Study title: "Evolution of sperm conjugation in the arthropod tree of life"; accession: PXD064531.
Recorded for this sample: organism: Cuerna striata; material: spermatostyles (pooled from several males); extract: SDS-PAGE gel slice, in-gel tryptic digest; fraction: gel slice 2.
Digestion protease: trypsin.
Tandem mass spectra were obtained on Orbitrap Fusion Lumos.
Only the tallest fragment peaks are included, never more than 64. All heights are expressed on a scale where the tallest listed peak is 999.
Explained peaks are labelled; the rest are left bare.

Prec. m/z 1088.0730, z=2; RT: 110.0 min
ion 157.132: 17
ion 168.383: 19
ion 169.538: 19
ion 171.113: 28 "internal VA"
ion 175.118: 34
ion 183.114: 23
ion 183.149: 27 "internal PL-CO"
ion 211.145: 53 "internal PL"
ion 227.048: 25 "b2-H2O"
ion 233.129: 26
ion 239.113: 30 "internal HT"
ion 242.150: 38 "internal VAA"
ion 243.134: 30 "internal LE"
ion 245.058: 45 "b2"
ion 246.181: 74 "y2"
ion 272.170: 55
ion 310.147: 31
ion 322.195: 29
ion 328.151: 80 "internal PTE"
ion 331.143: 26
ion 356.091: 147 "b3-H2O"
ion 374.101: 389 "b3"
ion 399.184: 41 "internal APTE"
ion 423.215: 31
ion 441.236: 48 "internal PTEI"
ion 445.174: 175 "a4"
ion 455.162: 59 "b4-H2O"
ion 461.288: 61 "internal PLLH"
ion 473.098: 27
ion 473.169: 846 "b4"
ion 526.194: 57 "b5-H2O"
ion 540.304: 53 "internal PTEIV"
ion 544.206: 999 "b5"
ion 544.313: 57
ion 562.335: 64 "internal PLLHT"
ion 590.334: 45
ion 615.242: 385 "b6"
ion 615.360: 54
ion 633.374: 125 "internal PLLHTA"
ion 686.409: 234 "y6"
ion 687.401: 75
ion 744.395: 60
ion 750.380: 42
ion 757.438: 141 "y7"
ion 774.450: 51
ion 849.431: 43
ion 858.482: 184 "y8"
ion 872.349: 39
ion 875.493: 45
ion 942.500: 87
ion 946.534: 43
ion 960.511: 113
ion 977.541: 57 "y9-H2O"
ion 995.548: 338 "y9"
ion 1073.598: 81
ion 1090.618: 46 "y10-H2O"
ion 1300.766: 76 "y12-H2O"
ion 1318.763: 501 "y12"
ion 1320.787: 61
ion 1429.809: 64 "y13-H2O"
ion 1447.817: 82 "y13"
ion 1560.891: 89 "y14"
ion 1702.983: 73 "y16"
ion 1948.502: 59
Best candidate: C[Pyro-carbamidomethyl]TEVAALEPLLHTAPTEIVK
Confidence: likely
Neutral mass: 2174.131 Da